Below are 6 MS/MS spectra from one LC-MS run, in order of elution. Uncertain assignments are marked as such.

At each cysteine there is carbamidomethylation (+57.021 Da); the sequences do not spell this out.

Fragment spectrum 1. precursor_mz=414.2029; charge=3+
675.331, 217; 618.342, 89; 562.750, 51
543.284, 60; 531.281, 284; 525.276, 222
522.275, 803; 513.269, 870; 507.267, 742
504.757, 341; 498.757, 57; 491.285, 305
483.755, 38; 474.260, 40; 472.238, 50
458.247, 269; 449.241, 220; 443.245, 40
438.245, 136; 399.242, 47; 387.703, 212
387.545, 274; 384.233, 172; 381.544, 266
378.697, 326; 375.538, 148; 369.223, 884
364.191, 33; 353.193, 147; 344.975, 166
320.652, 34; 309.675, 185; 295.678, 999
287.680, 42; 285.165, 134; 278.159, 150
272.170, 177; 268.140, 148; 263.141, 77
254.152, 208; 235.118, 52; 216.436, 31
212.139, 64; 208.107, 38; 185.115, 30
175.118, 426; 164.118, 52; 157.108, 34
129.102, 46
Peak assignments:
- 175.118: y1
- 272.170: y2
- 369.223: y3
- 185.115: y3(2+)
- 384.233: b3
- 618.342: b5
- 309.675: b5(2+)
- 353.193: b6(2+)
- 157.108: y1-18
- 438.245: y4-98
- 525.276: y5-98
- 263.141: y5-98(2+)
- 458.247: y8-98(2+)
- 522.275: y9-98(2+)
- 562.750: y9-17(2+)
- 387.703: b7-98(2+)
- 381.544: precursor-98(3+)
Candidate sequences:
1) VQRPHSS(+79.97)PPR	confident

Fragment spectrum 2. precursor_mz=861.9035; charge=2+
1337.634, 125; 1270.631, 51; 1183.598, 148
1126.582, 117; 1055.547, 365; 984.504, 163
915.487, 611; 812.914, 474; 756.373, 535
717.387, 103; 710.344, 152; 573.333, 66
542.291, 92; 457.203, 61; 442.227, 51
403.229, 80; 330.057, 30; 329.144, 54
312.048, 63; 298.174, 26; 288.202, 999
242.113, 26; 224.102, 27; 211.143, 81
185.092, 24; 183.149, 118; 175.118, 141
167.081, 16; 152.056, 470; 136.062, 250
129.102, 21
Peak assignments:
- 175.118: y1
- 288.202: y2
- 403.229: y3
- 573.333: y5
- 717.387: y7
- 915.487: y9
- 211.143: b2
- 298.174: b3
- 442.227: b5
- 984.504: y10-98
- 1055.547: y11-98
- 1126.582: y12-98
- 1183.598: y13-98
- 1270.631: y14-98
- 756.373: y17-98(2+)
- 710.344: b9-98
- 1337.634: b16-98
- 183.149: a2
- 812.914: precursor-98(2+)
- 167.081: PS-18 internal
- 185.092: PS internal
- 224.102: PSG-18 internal
- 242.113: PSG internal
- 329.144: PSGS internal
- 457.203: PSGSGA internal
Candidate sequences:
1) LPSGSGAAS(+79.97)PTGSAVDIR	confident

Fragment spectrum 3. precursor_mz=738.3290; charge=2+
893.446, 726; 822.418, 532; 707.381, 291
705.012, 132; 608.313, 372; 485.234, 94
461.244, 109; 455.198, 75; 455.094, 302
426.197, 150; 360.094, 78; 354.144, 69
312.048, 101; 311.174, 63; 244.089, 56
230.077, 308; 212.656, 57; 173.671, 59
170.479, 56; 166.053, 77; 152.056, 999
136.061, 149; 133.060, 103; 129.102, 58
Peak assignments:
- 461.244: y4
- 608.313: y5
- 707.381: y6
- 893.446: y8
- 485.234: b6-98
Candidate sequences:
1) GTSGS(+79.97)LADVFANTR	tentative
2) GTS(+79.97)GSLADVFANTR	doubtful
3) GT(+79.97)SGSLADVFANTR	doubtful
Same sequence; the site is what is uncertain.

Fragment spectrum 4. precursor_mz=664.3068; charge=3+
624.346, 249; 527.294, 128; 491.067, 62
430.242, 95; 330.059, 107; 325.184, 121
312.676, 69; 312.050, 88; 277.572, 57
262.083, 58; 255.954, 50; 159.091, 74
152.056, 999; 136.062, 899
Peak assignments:
- 430.242: y4
- 527.294: y5
- 624.346: y6
- 312.676: y6(2+)
- 262.083: b2
- 325.184: PVQ internal
- 159.091: Imm-W
Candidate sequences:
1) TCPVQLWVDST(+79.97)PPPGTR	tentative
2) TCPVQLWVDS(+79.97)TPPPGTR	doubtful
3) T(+79.97)CPVQLWVDSTPPPGTR	doubtful
Same sequence; the site is what is uncertain.

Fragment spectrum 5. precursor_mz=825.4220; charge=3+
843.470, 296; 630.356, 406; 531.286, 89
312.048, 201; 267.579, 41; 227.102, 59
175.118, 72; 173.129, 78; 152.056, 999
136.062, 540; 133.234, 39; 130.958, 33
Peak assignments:
- 175.118: y1
- 630.356: y5
- 531.286: y8(2+)
Candidate sequences:
1) VVVVFS(+79.97)PDLTLYHFFNEVLR	doubtful
2) VVVVFSPDLTLY(+79.97)HFFNEVLR	doubtful
3) VVVVFSPDLT(+79.97)LYHFFNEVLR	doubtful
Same sequence; the site is what is uncertain.

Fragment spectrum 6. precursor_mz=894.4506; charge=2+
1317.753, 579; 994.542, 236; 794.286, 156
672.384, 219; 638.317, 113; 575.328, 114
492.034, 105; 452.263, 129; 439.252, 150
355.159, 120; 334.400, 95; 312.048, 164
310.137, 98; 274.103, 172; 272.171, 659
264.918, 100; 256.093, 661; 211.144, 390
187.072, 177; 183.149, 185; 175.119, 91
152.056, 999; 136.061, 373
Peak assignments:
- 175.119: y1
- 272.171: y2
- 187.072: b2
- 274.103: b3
- 452.263: y4-98
- 994.542: y9-98
- 1317.753: y12-98
- 256.093: b3-18
- 355.159: b4-18
- 183.149: PL-28 internal
- 211.144: PL internal
- 439.252: PLID internal
Candidate sequences:
1) DASVPLIDVTNLPT(+79.97)PR	fairly confident

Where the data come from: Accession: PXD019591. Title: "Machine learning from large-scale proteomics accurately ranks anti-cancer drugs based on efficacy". organism=Homo sapiens. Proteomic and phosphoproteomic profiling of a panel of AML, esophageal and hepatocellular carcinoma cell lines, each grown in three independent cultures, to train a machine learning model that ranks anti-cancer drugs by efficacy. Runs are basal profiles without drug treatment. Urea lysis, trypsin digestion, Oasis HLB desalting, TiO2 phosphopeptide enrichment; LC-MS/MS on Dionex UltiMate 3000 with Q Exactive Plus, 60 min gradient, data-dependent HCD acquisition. The enzyme used for digestion was trypsin. Analysis was carried out on Q Exactive Plus.